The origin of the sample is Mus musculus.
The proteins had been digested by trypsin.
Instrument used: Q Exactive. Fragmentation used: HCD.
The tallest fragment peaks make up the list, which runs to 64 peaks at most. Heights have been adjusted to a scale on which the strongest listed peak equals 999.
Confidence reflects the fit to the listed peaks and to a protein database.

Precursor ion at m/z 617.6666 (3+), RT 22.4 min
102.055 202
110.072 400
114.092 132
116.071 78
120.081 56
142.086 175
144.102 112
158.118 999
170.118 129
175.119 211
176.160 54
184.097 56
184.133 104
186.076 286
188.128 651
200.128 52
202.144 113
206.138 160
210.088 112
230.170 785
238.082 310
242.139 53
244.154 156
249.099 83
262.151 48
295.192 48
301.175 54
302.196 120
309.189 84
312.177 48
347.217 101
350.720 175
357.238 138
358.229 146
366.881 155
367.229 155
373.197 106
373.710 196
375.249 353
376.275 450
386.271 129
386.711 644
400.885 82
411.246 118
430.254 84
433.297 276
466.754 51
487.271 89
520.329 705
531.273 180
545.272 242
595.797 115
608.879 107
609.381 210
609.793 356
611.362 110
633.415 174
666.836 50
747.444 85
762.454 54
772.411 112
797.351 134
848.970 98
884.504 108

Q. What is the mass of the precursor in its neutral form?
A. M = (m/z − 1.00728) × 3 = 1849.978 Da.

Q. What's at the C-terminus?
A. Lysine, i.e. K.

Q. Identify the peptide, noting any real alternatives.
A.
#1 (tmt)-RPSSDSTEELSGK(tmt) (near certain)

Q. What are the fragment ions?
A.
cleaved tag	230.170
y(3)+	520.329
b(5)++	386.711
y(1)+	376.275
b(9)++	609.793
y(2)+	433.297
b(8)++	545.272
imm(E)	102.055
y(4)+	633.415
b(1)+	386.271
b(5)+	772.411
y(5)+	762.454

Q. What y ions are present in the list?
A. y1, y2, y3, y4 and y5.

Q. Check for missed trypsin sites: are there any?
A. None.

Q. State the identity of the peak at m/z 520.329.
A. m/z 520.329, ion y(3)+, the last 3 residues (SGK), charge 1+.